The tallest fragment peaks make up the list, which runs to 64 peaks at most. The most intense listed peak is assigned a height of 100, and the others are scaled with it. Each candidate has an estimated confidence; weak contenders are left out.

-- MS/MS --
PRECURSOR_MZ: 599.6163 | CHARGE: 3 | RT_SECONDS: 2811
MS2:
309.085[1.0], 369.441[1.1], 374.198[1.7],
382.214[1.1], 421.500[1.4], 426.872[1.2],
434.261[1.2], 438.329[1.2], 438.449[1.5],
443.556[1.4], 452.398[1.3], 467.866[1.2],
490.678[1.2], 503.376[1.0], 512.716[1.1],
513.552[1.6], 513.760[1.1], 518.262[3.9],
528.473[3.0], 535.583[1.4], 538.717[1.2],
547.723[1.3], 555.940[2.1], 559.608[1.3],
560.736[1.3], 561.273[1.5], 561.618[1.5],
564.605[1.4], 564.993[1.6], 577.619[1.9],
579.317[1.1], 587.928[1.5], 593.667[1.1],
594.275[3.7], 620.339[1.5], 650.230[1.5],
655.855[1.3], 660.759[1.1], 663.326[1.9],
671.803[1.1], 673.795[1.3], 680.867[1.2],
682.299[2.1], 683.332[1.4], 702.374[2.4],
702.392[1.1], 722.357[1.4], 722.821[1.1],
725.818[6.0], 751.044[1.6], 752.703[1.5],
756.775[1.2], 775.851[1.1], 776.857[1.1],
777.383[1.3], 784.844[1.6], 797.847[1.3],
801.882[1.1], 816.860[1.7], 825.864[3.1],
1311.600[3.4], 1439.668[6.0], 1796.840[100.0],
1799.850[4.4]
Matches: unidentified
Observed mass: 1795.827 Da

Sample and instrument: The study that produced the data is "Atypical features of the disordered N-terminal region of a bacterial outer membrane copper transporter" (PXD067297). This one is from Caulobacter vibrioides NA1000. Recorded for this sample: strain: NA1000; medium: PYE. The protease here was trypsin. MS used: timsTOF Pro.